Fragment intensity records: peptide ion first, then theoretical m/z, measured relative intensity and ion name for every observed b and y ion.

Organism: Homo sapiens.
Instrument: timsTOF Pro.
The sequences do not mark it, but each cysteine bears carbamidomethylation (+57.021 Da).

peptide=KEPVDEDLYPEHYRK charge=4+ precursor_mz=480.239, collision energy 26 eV
355.198 273 b3
415.219 999 y6 2+
496.751 435 y7 2+
569.293 212 b5
603.336 190 y4
610.807 452 y9 2+
732.379 346 y5
829.432 201 y6

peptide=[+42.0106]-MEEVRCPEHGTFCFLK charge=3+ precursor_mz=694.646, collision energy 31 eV
260.197 405 y2
303.101 365 b2
407.265 405 y3
424.175 694 b6 2+
432.144 420 b3
505.250 999 y8 2+
567.296 265 y4
605.753 544 b9 2+
618.298 245 y10 2+
634.263 190 b10 2+
714.364 535 y5
758.321 420 b12 2+
776.363 445 y12 2+
825.898 455 y13 2+
838.337 480 b13 2+
847.344 380 b6
872.433 160 y7
890.419 275 y14 2+
911.871 235 b14 2+
954.940 435 y15 2+
968.413 929 b15 2+
1009.492 135 y8
1073.439 140 b8

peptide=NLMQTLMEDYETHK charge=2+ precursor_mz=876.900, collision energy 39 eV
228.134 979 b2
284.172 699 y2
359.175 912 b3
385.219 534 y3
487.233 960 b4
514.262 475 y4
588.281 795 b5
677.325 349 y5
701.365 834 b6
792.352 999 y6
921.395 369 y7
1052.435 107 y8
1165.519 252 y9
1266.567 378 y10
1394.626 87 y11
1525.666 349 y12

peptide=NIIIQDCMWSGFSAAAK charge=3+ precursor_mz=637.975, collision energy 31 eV
341.218 606 b3
447.256 589 y5
454.302 80 b4
582.361 401 b5
651.346 419 y7
697.388 999 b6
738.378 830 y8
857.419 473 b7
924.457 107 y9
988.459 526 b8